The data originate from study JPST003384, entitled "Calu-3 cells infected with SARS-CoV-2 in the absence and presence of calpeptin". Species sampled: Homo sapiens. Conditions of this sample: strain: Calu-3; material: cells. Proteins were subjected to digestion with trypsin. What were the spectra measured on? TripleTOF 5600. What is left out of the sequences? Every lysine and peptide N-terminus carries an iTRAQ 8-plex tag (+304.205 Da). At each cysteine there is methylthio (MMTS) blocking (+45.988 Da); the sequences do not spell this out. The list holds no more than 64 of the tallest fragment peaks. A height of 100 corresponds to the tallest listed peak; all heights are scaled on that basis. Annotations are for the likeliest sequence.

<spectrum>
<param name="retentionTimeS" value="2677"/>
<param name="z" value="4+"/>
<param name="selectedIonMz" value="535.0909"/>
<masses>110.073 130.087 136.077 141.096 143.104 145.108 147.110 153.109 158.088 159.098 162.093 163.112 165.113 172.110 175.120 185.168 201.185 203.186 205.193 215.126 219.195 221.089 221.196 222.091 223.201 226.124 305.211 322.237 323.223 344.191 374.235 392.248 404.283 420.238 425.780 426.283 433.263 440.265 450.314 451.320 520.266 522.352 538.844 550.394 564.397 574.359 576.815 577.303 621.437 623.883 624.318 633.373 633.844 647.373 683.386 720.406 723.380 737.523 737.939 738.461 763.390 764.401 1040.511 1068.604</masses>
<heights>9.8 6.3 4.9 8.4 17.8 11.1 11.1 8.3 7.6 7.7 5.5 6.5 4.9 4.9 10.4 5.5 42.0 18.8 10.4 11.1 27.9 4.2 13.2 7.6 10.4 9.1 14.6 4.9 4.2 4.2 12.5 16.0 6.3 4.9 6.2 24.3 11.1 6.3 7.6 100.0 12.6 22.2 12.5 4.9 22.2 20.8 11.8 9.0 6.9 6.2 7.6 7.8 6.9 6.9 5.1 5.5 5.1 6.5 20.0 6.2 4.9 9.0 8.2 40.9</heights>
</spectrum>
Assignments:
451.320  y1 +K
564.397  y2 +L
737.523  b1 +K
426.283  b2^2 +N
538.844  b4^2 +PQ
574.359  b5^2 +A
623.883  b6^2 +V
737.939  b8^2 +LD
Sequences that fit:
- KNPQAVLDVLK [0.99]
Modifications: only the fixed ones
Molecular formula: C76[13C]21H169N24[15N]3O25
Calculated mass: 2136.3399 Da